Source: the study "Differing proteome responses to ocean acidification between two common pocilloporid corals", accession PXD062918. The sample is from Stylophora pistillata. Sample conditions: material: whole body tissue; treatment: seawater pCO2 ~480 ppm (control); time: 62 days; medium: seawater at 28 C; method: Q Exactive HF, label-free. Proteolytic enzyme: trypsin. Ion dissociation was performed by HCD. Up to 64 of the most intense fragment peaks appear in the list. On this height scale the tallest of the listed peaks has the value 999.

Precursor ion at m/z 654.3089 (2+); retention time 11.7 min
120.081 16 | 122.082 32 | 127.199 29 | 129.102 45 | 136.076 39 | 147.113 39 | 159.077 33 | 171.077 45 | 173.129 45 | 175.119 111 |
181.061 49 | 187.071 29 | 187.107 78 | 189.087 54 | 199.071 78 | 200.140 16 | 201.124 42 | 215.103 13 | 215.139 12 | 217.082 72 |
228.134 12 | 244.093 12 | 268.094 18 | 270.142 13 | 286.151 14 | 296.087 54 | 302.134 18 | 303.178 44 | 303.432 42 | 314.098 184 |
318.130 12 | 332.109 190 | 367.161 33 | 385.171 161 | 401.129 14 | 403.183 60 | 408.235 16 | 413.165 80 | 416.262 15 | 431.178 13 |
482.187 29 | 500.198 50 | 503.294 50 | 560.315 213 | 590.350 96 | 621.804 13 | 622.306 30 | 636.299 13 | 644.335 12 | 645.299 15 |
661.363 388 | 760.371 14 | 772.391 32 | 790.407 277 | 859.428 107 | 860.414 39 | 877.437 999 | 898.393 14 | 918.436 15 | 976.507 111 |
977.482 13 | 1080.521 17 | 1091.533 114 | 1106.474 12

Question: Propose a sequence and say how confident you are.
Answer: ESDVSETGSLQR (99%)

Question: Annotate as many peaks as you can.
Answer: 159.08 is int. TG, 173.13 is int. SL-CO, 175.12 is y1, 187.11 is int. VS, 189.09 is a2, 199.07 is b2-H2O, 201.12 is int. SL, 215.10 is int. DV, 217.08 is b2, 286.15 is y2-NH3, 302.13 is int. SDV, 303.18 is y2, 314.10 is b3-H2O, 318.13 is int. SET, 332.11 is b3, 403.18 is a4, 413.17 is b4-H2O, 416.26 is y3, 431.18 is b4, 500.20 is b5-H2O, 503.29 is y4, 560.32 is y5, 644.34 is y6-NH3, 645.30 is precursor-H2O++, 661.36 is y6, 772.39 is y7-H2O, 790.41 is y7, 859.43 is y8-H2O, 860.41 is y8-NH3, 877.44 is y8, 976.51 is y9, 1091.53 is y10

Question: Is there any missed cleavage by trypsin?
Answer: None present.

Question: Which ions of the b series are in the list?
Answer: b2, b3 and b4.